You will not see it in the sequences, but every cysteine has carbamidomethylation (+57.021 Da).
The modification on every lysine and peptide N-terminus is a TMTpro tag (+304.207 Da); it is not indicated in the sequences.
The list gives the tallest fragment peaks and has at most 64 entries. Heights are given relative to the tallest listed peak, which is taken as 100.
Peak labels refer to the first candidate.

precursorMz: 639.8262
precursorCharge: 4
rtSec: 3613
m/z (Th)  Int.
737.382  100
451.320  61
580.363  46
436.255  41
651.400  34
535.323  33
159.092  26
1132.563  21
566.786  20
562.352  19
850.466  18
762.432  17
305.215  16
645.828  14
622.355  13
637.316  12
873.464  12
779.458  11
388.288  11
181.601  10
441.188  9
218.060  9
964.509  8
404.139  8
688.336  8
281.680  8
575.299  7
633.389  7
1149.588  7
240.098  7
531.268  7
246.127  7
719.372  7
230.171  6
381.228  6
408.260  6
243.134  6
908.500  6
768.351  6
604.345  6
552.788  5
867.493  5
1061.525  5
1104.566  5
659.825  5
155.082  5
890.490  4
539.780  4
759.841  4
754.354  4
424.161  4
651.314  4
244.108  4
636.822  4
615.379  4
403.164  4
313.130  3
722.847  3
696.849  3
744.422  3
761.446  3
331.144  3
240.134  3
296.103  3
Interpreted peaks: y1 +K 451.320, y2 +E 580.363, y3 +A 651.400, y4 +Q 779.458, y5 +E 908.500, b1 +M 436.255, b2 +V 535.323, b3 +S 622.355, b4 +D 737.382, b5 +I 850.466, b6 +N 964.509, b7 +N(-nh3) 1061.525, b8 +A 1132.563, y2-18 562.352, y2-18^2 281.680, y3-18 633.389, y4-18 761.446, y4-17 762.432, y4-18^2 381.228, y5-18 890.490, b3-18 604.345, b4-18 719.372, a1 408.260, a8 1104.566, int(GC) 218.060, int(LE) 243.134, int(WG) 244.108, int(GCL) 331.144, int(CLE) 403.164, int(WGC) 404.139, Imm-W 159.092, whole tag 305.215
Assignment: MVSDINN(-nh3)AWGCLEQAEK, medium

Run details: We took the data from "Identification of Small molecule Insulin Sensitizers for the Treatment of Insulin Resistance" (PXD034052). organism=Mus musculus. Sample details: multiplex: pooled TMTpro-16plex channels of mixed experimental conditions. Peptides were produced with trypsin as the protease. Fragmentation was carried out by HCD, with Orbitrap Eclipse as the instrument.